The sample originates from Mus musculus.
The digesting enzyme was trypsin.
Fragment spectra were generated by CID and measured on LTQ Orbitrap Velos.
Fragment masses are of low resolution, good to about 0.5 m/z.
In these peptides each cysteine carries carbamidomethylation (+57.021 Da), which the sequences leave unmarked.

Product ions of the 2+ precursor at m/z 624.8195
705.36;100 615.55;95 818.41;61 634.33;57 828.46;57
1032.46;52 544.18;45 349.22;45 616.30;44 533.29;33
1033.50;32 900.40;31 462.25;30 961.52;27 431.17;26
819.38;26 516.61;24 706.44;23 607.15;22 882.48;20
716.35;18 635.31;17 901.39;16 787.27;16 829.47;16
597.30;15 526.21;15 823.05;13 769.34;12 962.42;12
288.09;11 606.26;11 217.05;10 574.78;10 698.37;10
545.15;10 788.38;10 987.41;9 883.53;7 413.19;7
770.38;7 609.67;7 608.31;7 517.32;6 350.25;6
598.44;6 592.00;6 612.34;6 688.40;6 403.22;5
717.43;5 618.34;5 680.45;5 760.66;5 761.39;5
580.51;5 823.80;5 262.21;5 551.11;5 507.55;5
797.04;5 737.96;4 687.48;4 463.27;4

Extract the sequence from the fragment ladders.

Taking the precursor at m/z 624.8195 with its charge of 2+, we get a neutral mass of 1247.624 Da.

y ladder (C-terminus first), start = water + proton (19.018):
y2 262.21: +243.19 = possibly D + K/Q, or E + N, or G + W, or R + S (order not shown)
y3 349.22: +87.01 = S
y4 462.25: +113.03 = L/I
y5 533.29: +71.04 = A
y6 634.33: +101.04 = T
y7 705.36: +71.03 = A
y8 818.41: +113.05 = L/I
y? 961.52: +143.11 = a stretch of undetermined residues
y? 1032.46: +70.94 = A
From the final y ion to the whole peptide (MH+): 216.17 = possibly D + T, or E + S (order not shown)

Start at 1.007 (a proton) and follow the b series from the N-terminus:
b2 217.05: +216.04 = possibly D + T, or E + S (order not shown)
b3 288.09: +71.04 = A
b? 431.17: +143.08 = a stretch of undetermined residues
b? 544.18: +113.01 = L/I
b? 716.35: +172.17 = possibly A + T, or D + G (order not shown)
b? 787.27: +70.92 = A
b? 900.40: +113.13 = L/I
b? 987.41: +87.01 = S
Gap from the last b ion to MH+ - H2O: 243.21 = possibly D + K/Q, or E + N, or G + W, or R + S (order not shown)

These steps get as far as <gap 216.04>A<gap 143.08>LATALS<gap 243.19>, leaving the gaps open. Mass does not tell L from I, so L stands for either.

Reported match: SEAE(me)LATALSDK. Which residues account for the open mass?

SE weighs 216.075, for the gap of 216.04.
E(me) weighs 143.058, for the gap of 143.08.
DK weighs 243.122, for the gap of 243.19.
Whole peptide: calculated 1247.625 Da, measured 1247.624.

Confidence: probable
Annotated peaks: {"262.21": "y2 +DK", "349.22": "y3 +S", "462.25": "y4 +L", "533.29": "y5 +A", "634.33": "y6 +T", "705.36": "y7 +A", "818.41": "y8 +L", "961.52": "y9 +E(me)", "1032.46": "y10 +A", "217.05": "b2 +SE", "288.09": "b3 +A", "431.17": "b4 +E(me)", "544.18": "b5 +L", "716.35": "b7 +AT", "787.27": "b8 +A", "900.40": "b9 +L", "987.41": "b10 +S", "687.48": "y7-H2O", "413.19": "b4-H2O", "526.21": "b5-H2O", "597.30": "b6-H2O", "698.37": "b7-H2O", "769.34": "b8-H2O", "882.48": "b9-H2O", "403.22": "a4", "615.55": "parent-H2O++", "350.25": "y3 iso1", "463.27": "y4 iso1", "545.15": "b5 iso1", "598.44": "b6-H2O iso1", "635.31": "y6 iso1", "706.44": "y7 iso1", "717.43": "b7 iso1", "788.38": "b8 iso1", "819.38": "y8 iso1", "883.53": "b9-H2O iso1", "901.39": "b9 iso1", "962.42": "y9 iso1", "1033.50": "y10 iso1"}